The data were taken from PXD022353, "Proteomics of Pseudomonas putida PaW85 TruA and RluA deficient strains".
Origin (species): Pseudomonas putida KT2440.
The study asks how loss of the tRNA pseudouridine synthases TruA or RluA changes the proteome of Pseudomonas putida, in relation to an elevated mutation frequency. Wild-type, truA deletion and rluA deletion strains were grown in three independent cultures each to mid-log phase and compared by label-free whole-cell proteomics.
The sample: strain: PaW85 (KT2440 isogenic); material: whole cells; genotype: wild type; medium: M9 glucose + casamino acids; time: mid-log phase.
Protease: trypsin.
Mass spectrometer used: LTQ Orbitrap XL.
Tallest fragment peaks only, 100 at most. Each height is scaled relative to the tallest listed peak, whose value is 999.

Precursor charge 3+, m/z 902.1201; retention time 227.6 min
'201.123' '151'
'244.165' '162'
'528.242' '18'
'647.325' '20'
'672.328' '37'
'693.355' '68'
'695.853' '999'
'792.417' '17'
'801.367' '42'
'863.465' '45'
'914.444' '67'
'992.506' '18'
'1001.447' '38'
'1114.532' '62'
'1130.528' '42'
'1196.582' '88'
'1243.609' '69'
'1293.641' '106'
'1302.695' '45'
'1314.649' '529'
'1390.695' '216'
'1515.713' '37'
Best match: SILSEAMFNHLAPPGFEAVSAGSFPK (confidence 0.90)
Formula: C124H186N30O36S | Monoisotopic mass: 2703.3367 Da | Matched intensity: 89% | Bond coverage: 11 of 25 | Protein: Arsenate reductase (PP_2716, Q88JD3) | Protein positions: 14-39 | Organism: Pseudomonas putida | Precursor neutral mass: 2703.338 Da | Order taken from the database: S1-I2, L3-H10, G15-F16, S20-F24, P25-K26
Peaks accounted for: y2+ +PK 244.165 | y7+ 693.355 | y8+ +V 792.417 | y9+ +A 863.465 | y10+ +E 992.506 | y12+ +GF 1196.582 | y13+ +P 1293.641 | y13++ 647.325 | y14+ +P 1390.695 | y14++ 695.853 | b2+ +SI 201.123 | b10+ 1130.528 | b11+ +L 1243.609 | b12+ +A 1314.649 | internal-PPGFE 528.242